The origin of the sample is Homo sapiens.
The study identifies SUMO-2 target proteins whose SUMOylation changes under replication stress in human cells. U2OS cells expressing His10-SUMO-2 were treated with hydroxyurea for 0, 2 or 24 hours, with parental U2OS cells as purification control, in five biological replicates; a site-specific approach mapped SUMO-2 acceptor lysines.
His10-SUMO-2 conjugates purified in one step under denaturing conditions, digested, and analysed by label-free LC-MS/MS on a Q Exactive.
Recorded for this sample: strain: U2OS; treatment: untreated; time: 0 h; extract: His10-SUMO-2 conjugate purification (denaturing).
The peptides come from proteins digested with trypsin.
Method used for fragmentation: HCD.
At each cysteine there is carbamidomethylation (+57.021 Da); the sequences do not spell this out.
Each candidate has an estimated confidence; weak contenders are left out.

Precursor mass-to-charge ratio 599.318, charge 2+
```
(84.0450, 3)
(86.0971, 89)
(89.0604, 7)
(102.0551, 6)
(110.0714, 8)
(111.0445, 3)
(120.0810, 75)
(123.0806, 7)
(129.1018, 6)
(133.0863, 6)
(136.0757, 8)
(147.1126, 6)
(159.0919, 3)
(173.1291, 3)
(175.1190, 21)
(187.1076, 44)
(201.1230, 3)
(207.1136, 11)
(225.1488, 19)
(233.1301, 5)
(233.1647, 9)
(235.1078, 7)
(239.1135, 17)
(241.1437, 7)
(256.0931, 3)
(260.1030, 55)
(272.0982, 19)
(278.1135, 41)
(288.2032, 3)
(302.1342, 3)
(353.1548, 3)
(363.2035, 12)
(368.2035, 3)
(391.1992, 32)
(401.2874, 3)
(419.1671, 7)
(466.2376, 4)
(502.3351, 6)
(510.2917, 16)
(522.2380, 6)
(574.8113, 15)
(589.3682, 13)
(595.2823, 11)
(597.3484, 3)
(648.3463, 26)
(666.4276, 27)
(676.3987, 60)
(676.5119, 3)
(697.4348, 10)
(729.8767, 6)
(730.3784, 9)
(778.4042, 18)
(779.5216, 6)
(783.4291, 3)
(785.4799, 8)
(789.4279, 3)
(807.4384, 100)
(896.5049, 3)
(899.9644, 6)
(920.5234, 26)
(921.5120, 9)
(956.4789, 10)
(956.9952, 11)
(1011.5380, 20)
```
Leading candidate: (carb)-SFIMSSTLIR (prob. 0.99)
Modifications: carbamylation on the N-terminus
Formula: C52H88N14O16S
Theoretical neutral mass: 1196.6223 Da
Bonds covered: 8 of 9
Protein: Zinc finger protein 629 (ZNF629, Q9UEG4)
Protein positions: 438-447
Taxon: Homo sapiens
Precursor neutral mass: 1196.621 Da
Residues the ladder does not order: S1-F2
Assignments: 86.0971 (Imm-L/I), 120.0810 (Imm-F), 175.1190 (y1), 260.1030 (b2-H2O), 278.1135 (b2), 288.2032 (y2), 363.2035 (a3), 391.1992 (b3), 401.2874 (y3), 502.3351 (y4), 522.2380 (b4), 589.3682 (y5), 676.3987 (y6), 789.4279 (y7-H2O), 807.4384 (y7), 920.5234 (y8)